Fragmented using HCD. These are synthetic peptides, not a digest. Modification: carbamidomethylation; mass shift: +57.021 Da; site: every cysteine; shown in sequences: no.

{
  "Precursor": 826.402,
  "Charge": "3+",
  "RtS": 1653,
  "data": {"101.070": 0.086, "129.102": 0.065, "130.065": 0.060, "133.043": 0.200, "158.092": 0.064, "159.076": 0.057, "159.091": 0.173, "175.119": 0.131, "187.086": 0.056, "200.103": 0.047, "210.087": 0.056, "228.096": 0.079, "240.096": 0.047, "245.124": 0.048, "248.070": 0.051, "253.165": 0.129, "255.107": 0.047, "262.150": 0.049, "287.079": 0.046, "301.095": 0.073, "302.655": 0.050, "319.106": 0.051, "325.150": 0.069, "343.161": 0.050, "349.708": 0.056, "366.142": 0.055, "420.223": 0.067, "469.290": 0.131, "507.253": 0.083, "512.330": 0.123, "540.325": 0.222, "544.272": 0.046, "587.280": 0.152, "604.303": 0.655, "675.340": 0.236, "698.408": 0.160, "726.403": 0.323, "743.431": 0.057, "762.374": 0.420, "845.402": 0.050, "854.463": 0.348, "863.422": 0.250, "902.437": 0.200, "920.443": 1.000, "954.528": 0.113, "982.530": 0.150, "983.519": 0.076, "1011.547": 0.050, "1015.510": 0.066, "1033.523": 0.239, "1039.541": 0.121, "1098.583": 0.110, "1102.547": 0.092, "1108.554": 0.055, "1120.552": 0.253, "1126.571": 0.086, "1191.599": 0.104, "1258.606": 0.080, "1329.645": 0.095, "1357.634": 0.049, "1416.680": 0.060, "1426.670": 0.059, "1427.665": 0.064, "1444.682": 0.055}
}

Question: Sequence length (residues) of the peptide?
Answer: Length: 24 residues.

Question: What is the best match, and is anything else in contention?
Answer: IRAQAWQQGSCASLGTSAPSSASR - 99%

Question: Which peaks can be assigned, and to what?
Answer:
175.12: y1
262.15: y2
420.22: y4
507.25: y5
604.30: y6
302.66: y6++
675.34: y7
762.37: y8
863.42: y9
920.44: y10
1033.52: y11
1120.55: y12
1191.60: y13
469.29: b4
540.33: b5
726.40: b6
854.46: b7
982.53: b8
1039.54: b9
1126.57: b10
1357.63: b12
1444.68: b13
158.09: y1-NH3
245.12: y2-NH3
587.28: y6-NH3
845.40: y9-H2O
902.44: y10-H2O
1015.51: y11-H2O
1102.55: y12-H2O
253.17: b2-NH3
1108.55: b10-H2O
1426.67: b13-H2O
1427.67: b13-NH3
512.33: a5
698.41: a6
954.53: a8
1011.55: a9
1098.58: a10
1329.65: a12
1416.68: a13
159.08: internal AS
200.10: internal AQ
248.07: internal SC
301.10: internal SCA-H2O
319.11: internal SCA
343.16: internal SAPS
101.07: Q immonium
133.04: C(cam) immonium
159.09: W immonium

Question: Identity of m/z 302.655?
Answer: m/z 302.655 corresponds to y6++, i.e. the last 6 residues (PSSASR), charge 2+.

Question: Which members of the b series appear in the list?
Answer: b4, b5, b6, b7, b8, b9, b10, b12 and b13.

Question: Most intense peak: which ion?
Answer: Peak m/z 920.443 -> y10: the last 10 residues (GTSAPSSASR), charge 1+.